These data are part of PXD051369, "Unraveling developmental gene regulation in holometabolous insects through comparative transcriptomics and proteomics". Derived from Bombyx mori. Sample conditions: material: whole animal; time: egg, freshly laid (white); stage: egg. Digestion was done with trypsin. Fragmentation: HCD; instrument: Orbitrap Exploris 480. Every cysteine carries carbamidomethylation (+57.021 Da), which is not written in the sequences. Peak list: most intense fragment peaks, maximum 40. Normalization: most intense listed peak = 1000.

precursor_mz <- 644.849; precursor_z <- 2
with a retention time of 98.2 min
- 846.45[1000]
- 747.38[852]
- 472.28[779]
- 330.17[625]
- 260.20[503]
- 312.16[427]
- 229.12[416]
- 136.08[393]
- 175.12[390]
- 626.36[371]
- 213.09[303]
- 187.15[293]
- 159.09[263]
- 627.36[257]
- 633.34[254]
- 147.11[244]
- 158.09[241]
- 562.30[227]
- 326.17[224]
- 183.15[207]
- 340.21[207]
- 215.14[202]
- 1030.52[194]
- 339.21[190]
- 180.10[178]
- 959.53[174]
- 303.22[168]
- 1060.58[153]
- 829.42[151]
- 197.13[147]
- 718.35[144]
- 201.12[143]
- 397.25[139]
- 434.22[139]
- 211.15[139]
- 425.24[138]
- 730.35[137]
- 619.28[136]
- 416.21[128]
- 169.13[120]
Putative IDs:
  LDTIVNASGDRK (confident)
Chemical formula: C53H93N17O20 | Explained intensity: 50% | Cleavages seen: 8 of 11 | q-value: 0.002 | Protein's organism: Bombyx mori
Peak assignments:
- 846.45[1000] (y8)
- 747.38[852] (y7)
- 472.28[779] (none)
- 330.17[625] (b3)
- 260.20[503] (none)
- 312.16[427] (b3-H2O)
- 229.12[416] (b2)
- 136.08[393] (none)
- 175.12[390] (none)
- 626.36[371] (none)
- 213.09[303] (none)
- 187.15[293] (int. TI-CO)
- 159.09[263] (none)
- 627.36[257] (none)
- 633.34[254] (y6)
- 147.11[244] (y1)
- 158.09[241] (none)
- 562.30[227] (y5)
- 326.17[224] (none)
- 183.15[207] (none)
- 340.21[207] (none)
- 215.14[202] (int. TI)
- 1030.52[194] (none)
- 339.21[190] (none)
- 180.10[178] (none)
- 959.53[174] (y9)
- 303.22[168] (y2)
- 1060.58[153] (y10)
- 829.42[151] (y8-NH3)
- 197.13[147] (int. TI-H2O)
- 718.35[144] (none)
- 201.12[143] (a2)
- 397.25[139] (none)
- 434.22[139] (none)
- 211.15[139] (none)
- 425.24[138] (b4-H2O)
- 730.35[137] (y7-NH3)
- 619.28[136] (none)
- 416.21[128] (none)
- 169.13[120] (none)